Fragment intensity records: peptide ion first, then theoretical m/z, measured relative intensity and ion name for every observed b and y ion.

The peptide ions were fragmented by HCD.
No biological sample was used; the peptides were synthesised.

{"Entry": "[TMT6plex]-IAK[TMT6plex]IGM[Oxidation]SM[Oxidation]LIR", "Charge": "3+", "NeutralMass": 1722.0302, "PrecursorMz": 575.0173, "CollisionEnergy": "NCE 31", "ms2": [[175.119,999,"y1"],[288.203,50,"y2"],[343.254,280,"b1"],[386.278,330,"b3++"],[401.287,80,"y3"],[414.291,60,"b2"],[442.820,360,"b4++"],[471.331,180,"b5++"],[544.849,100,"b6++"],[588.365,170,"b7++"],[635.354,80,"y5"],[661.882,240,"b8++"],[690.899,170,"y10++"],[718.424,290,"b9++"],[774.966,210,"b10++"]]}

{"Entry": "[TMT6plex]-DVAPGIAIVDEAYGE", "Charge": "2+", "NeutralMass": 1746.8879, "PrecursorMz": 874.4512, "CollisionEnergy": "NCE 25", "ms2": [[148.060,62,"y1"],[205.082,146,"y2"],[345.197,21,"b1"],[368.145,479,"y3"],[439.182,125,"y4"],[444.266,146,"b2"],[515.303,999,"b3"],[568.225,62,"y5"],[669.377,62,"b5"],[683.252,62,"y6"],[782.320,83,"y7"],[782.461,625,"b6"],[853.498,832,"b7"],[966.582,832,"b8"],[1065.651,437,"b9"],[1180.677,125,"b10"],[1233.600,125,"y12"],[1309.720,125,"b11"],[1380.757,229,"b12"]]}

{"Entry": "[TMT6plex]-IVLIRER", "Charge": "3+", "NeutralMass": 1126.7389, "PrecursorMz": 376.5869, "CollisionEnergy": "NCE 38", "ms2": [[175.119,559,"y1"],[230.635,30,"y3++"],[287.177,50,"y4++"],[304.162,230,"y2"],[343.254,909,"b1"],[343.719,80,"y5++"],[393.253,350,"y6++"],[412.800,80,"b5++"],[442.323,999,"b2"],[460.263,30,"y3"],[555.407,360,"b3"],[573.347,50,"y4"],[668.491,30,"b4"],[686.431,70,"y5"],[785.499,70,"y6"]]}

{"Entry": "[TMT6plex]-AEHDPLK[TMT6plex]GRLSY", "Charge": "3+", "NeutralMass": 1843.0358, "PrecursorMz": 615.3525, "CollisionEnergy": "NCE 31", "ms2": [[182.081,10,"y1"],[301.207,10,"b1"],[341.672,20,"b4++"],[430.250,30,"b2"],[567.309,20,"b3"],[581.861,999,"y8++"],[682.336,500,"b4"],[707.904,20,"y10++"],[831.988,10,"b11++"],[1162.715,10,"y8"]]}

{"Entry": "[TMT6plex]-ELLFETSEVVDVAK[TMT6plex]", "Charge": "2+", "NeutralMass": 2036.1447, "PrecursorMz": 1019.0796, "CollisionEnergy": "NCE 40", "ms2": [[359.213,999,"b1"],[376.276,629,"y1"],[447.313,490,"y2"],[472.297,979,"b2"],[546.381,689,"y3"],[585.381,949,"b3"],[661.408,330,"y4"],[732.449,380,"b4"],[760.477,250,"y5"],[859.545,140,"y6"],[861.492,400,"b5"],[962.540,160,"b6"],[988.588,70,"y7"],[1049.572,90,"b7"],[1075.620,130,"y8"],[1176.667,170,"y9"],[1178.614,260,"b8"],[1277.683,170,"b9"],[1305.710,100,"y10"],[1376.751,80,"b10"],[1452.778,110,"y11"],[1491.778,150,"b11"],[1565.862,40,"y12"],[1661.884,20,"b13"],[1678.946,20,"y13"]]}

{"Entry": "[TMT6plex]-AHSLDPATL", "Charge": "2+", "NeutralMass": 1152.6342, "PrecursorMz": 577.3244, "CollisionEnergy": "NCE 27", "ms2": [[132.102,20,"y1"],[233.150,270,"y2"],[301.207,10,"b1"],[377.208,460,"b5++"],[401.239,400,"y4"],[425.735,450,"b6++"],[438.266,60,"b2"],[461.253,899,"b7++"],[511.777,509,"b8++"],[516.266,50,"y5"],[525.298,40,"b3"],[638.382,180,"b4"],[753.409,999,"b5"],[850.462,20,"b6"],[921.499,190,"b7"]]}

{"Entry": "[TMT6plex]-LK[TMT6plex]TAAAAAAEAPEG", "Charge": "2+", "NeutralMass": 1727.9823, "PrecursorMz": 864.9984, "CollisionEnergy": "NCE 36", "ms2": [[205.082,60,"y2"],[302.135,769,"y3"],[343.254,30,"b1"],[373.172,90,"y4"],[543.358,759,"b7++"],[578.876,999,"b8++"],[614.395,719,"b9++"],[678.916,619,"b10++"],[700.512,70,"b2"],[714.435,150,"b11++"],[801.560,40,"b3"],[872.597,60,"b4"],[943.634,110,"b5"],[1014.671,120,"b6"],[1085.708,130,"b7"],[1156.745,120,"b8"],[1227.782,90,"b9"],[1356.825,160,"b10"],[1427.862,70,"b11"]]}

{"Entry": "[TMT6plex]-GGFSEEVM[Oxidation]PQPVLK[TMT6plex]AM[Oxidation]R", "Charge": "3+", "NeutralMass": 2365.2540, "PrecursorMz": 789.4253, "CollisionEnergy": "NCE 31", "ms2": [[175.119,220,"y1"],[287.192,60,"b1"],[322.154,20,"y2"],[344.213,50,"b2"],[375.728,20,"y4++"],[393.191,50,"y3"],[432.270,30,"y5++"],[491.282,150,"b3"],[530.331,280,"y7++"],[578.314,140,"b4"],[594.360,20,"y8++"],[642.887,699,"y9++"],[707.356,410,"b5"],[716.404,110,"y10++"],[750.449,40,"y4"],[765.939,70,"y11++"],[830.460,30,"y12++"],[836.399,999,"b6"],[863.533,50,"y5"],[935.467,629,"b7"],[938.497,20,"y14++"],[962.602,20,"y6"],[987.542,30,"b14++"],[1023.061,20,"b15++"],[1059.655,380,"y7"],[1082.503,450,"b8"],[1096.578,40,"b16++"],[1187.713,30,"y8"],[1284.766,220,"y9"],[1307.614,50,"b10"],[1431.801,10,"y10"]]}

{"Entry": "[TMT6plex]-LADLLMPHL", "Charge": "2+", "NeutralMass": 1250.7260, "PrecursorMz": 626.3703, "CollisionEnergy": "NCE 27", "ms2": [[269.161,150,"y2"],[343.254,70,"b1"],[366.214,999,"y3"],[414.291,20,"b2"],[497.254,70,"y4"],[529.318,160,"b3"],[560.823,440,"b8++"],[610.338,10,"y5"],[642.402,100,"b4"],[723.422,50,"y6"],[755.486,410,"b5"],[886.527,869,"b6"],[983.580,10,"b7"]]}

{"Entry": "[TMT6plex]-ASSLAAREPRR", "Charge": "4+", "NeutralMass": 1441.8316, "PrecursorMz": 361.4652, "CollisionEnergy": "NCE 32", "ms2": [[166.114,20,"y2++"],[175.119,270,"y1"],[214.640,999,"y3++"],[301.207,50,"b1"],[323.530,10,"y8+++"],[388.239,100,"b2"],[392.730,20,"y6++"],[423.581,20,"b10+++"],[428.249,50,"y7++"],[443.769,340,"b7++"],[475.271,190,"b3"],[484.791,20,"y8++"],[508.290,160,"b8++"],[528.307,20,"y9++"],[557.315,10,"y4"],[571.823,50,"y10++"],[588.355,60,"b4"],[659.393,60,"b5"],[730.430,50,"b6"]]}